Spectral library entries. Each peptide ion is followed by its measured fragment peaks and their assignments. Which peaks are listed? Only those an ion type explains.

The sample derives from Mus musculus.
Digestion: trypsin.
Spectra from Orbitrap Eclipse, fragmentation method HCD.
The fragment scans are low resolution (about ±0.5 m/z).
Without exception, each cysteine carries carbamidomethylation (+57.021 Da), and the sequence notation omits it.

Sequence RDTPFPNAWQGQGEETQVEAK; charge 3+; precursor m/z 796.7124
218.12:191 [y2]
244.25:196 [a2]
347.23:278 [y3]
373.00:325 [b3]
414.77:166 [b7++]
450.17:215 [b8++]
543.53:354 [b9++]
589.32:218 [a5]
617.33:901 [b5]
675.34:214 [y6]
790.78:296 [precursor-H2O+++]
804.31:724 [y7]
805.33:482 [y7 isotope]
828.36:396 [b7]
899.38:999 [b8]
900.42:662 [b8 isotope]
933.27:193 [y8]
972.42:222 [y9-H2O or b17++]
990.46:779 [y9]
991.48:460 [y9 isotope]
Match probability: 99%

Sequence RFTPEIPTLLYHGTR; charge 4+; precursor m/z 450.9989
333.32:159 [y3]
353.35:386 [y9+++]
405.26:250 [b3]
430.41:187 [y7++]
470.22:182 [y4]
481.00:288 [y8++]
529.53:477 [y9++]
616.27:110 [y5-NH3]
631.32:999 [b5]
632.33:454 [b5 isotope]
657.41:579 [b11-H2O++]
746.34:251 [y6]
747.41:157 [y6 isotope]
859.40:190 [y7]
860.48:86 [y7 isotope]
960.54:119 [y8]
Match probability: 99%

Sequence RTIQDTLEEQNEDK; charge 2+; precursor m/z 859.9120
244.14:85 [y2-H2O]
262.15:323 [y2]
371.19:87 [b3]
373.24:104 [y3-H2O]
488.22:88 [y4-NH3]
499.21:138 [b4]
505.19:248 [y4]
633.33:179 [y5]
715.26:59 [b6]
762.33:162 [y6]
800.48:151 [a7]
810.40:86 [b7-H2O]
851.31:999 [precursor-H2O++]
957.50:602 [b8]
1069.42:52 [b9-NH3]
Match probability: 99%

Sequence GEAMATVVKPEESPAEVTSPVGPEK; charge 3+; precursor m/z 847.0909
187.12:313 [b2]
258.17:736 [b3]
371.11:144 [b4-H2O]
389.28:251 [b4]
430.17:299 [y4]
626.29:588 [y6]
660.34:203 [b7]
713.48:400 [y7]
814.45:999 [y8]
815.28:171 [y8 isotope]
827.13:152 [y16++]
863.83:163 [b17++]
870.50:164 [b9-NH3]
890.87:186 [y17++]
895.45:152 [y9-H2O]
913.46:326 [y9]
940.60:422 [y18++]
989.96:178 [y19++]
1040.89:349 [y20++]
1042.41:580 [y10]
1043.37:146 [y10 isotope]
Match probability: 99%

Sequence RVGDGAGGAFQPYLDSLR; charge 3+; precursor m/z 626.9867
371.41:132 [b9++]
375.24:88 [y3]
428.28:132 [b4]
432.47:238 [y7++]
445.05:108 [b10++]
496.28:65 [y8++]
603.29:142 [y5]
604.48:68 [y5 isotope]
670.37:226 [b8]
741.33:501 [b9]
742.42:283 [b9 isotope]
766.29:94 [y6]
863.51:999 [y7]
864.47:677 [y7 isotope]
888.32:186 [b10]
1016.48:162 [b11]
1017.36:111 [b11 isotope]
Match probability: 99%

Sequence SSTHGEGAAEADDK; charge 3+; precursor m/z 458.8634
244.12:134 [y2-H2O]
262.13:645 [y2]
376.94:363 [y3]
413.15:107 [b4]
431.17:150 [y4-NH3]
448.16:728 [y4]
449.11:149 [y4 isotope]
577.31:870 [y5]
599.21:166 [b6]
601.09:232 [y12++]
648.53:792 [y6]
656.16:312 [b7]
657.09:146 [b7 isotope]
727.52:999 [b8]
798.31:301 [b9]
962.40:231 [y10]
Match probability: 99%